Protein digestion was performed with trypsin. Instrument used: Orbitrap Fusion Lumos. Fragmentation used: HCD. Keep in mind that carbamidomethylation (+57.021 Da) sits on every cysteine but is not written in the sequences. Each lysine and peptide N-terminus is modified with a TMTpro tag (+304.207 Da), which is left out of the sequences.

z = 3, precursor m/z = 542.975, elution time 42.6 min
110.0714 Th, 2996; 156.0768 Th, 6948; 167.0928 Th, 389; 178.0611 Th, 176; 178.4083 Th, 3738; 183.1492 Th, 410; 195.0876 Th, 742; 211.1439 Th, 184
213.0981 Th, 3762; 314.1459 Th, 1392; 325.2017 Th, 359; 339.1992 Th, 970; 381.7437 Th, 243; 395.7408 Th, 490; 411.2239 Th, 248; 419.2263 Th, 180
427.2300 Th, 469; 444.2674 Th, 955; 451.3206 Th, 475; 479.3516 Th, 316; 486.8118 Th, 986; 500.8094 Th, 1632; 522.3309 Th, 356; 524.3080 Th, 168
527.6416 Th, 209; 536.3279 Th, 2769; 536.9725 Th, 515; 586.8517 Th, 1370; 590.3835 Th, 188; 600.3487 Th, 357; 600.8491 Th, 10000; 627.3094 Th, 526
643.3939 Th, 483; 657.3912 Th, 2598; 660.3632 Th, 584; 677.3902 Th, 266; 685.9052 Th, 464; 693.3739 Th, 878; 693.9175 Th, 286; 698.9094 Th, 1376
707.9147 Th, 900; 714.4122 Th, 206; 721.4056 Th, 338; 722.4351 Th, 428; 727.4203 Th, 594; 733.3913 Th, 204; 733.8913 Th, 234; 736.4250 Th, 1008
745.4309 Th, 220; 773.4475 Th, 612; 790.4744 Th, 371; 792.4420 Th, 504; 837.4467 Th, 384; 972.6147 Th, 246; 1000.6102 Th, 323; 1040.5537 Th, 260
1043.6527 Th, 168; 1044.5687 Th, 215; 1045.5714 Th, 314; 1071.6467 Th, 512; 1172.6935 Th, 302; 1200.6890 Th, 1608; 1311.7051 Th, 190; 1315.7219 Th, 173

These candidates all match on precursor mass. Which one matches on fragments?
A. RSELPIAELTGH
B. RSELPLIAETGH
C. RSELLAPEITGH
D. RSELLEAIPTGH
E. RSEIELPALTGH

Candidate A: RSELPIAELTGH.

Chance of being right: 0.99
Peak annotations: 156.0768 [y1], 213.0981 [y2], 314.1459 [y3], 427.2300 [y4], 627.3094 [y6], 837.4467 [y8], 419.2263 [y8^2], 677.3902 [b3], 339.1992 [b3^2], 790.4744 [b4], 395.7408 [b4^2], 444.2674 [b5^2], 1000.6102 [b6], 500.8094 [b6^2], 1071.6467 [b7], 536.3279 [b7^2], 1200.6890 [b8], 600.8491 [b8^2], 657.3912 [b9^2], 707.9147 [b10^2], 736.4250 [b11^2], 195.0876 [y2-H2O], 660.3632 [b3-NH3], 773.4475 [b4-NH3], 698.9094 [b10-H2O^2], 727.4203 [b11-H2O^2], 972.6147 [a6], 1043.6527 [a7], 1172.6935 [a8], 536.9725 [prec-H2O^3], 183.1492 [internal LP-CO], 211.1439 [internal LP], 411.2239 [internal PIAE], 524.3080 [internal PIAEL], 110.0714 [immonium H]